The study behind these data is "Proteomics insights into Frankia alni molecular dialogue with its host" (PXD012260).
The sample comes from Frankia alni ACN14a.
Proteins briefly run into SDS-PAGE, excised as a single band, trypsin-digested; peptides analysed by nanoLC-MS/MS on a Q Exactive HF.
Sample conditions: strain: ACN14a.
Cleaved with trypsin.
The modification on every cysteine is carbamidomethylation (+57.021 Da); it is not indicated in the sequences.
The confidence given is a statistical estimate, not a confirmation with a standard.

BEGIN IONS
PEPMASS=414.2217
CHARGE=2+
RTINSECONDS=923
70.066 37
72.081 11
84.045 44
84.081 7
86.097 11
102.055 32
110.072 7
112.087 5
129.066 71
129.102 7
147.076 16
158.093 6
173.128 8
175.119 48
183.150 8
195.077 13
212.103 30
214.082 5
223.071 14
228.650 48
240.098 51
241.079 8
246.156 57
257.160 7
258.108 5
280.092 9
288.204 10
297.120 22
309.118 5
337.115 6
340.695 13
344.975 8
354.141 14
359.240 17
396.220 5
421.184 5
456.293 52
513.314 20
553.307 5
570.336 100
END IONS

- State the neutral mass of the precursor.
  The value is 826.429 Da, the product of (m/z − 1.00728) and 2.

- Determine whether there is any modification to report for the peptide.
  No, there is none to report.

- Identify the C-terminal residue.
  Arginine, R.

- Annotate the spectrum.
  y1+ +R 175.119; y2+ +A 246.156; y3+ +L 359.240; y4+ +P 456.293; y4++ 228.650; y5+ +G 513.314; y5++ 257.160; y6+ +G 570.336; b2+ +EQ 258.108; y1-NH3+ 158.093; y6-NH3+ 553.307; b2-H2O+ 240.098; b2-NH3+ 241.079; b3-H2O+ 297.120; b4-H2O+ 354.141; a1+ 102.055; internal GGP 212.103; Imm-P 70.066; Imm-E-H2O 84.045; Imm-L/I 86.097; Imm-R-NH3 112.087

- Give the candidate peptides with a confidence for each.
  EQGGPLAR
How sure: 99%
Other contenders: none